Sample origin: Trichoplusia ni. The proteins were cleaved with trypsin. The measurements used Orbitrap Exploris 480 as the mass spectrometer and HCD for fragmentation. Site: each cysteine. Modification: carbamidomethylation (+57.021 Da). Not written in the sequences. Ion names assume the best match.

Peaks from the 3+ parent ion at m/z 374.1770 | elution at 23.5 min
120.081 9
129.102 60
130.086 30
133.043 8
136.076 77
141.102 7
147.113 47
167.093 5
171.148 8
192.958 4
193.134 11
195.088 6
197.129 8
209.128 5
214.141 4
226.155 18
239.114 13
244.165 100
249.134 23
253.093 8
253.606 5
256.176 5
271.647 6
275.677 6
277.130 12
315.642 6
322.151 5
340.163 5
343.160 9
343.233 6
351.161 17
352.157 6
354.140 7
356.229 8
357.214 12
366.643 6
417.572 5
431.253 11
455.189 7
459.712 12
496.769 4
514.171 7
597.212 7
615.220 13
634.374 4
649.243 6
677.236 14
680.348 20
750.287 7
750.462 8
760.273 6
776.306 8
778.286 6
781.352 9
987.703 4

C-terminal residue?
It is lysine (K).

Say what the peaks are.
129.102 y1-H2O, 130.086 y1-NH3, 133.043 imm C(cam), 136.076 imm Y, 147.113 y1, 197.129 int VP, 226.155 y2-H2O, 239.114 int TH, 244.165 y2, 253.093 int HD, 322.151 b3-H2O, 340.163 b3, 343.233 y3, 354.140 int THD, 455.189 b4, 459.712 y7++, 514.171 int THDC, 597.212 b5-H2O, 615.220 b5, 750.287 a6, 760.273 b6-H2O, 778.286 b6, 781.352 y6

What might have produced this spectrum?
{"TTHDCYVPK": "fairly high"}

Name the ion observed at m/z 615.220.
The peak at m/z 615.220 is the ion b5, which here means the first 5 residues (TTHDC), charge 1+.

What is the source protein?
Protein tramtrack, alpha isoform isoform X2 (LOC113492769, A0A7E5VD82), residues 444 to 452.

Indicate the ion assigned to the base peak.
The identity of the m/z 244.165 peak is y2: the last 2 residues (PK), charge 1+.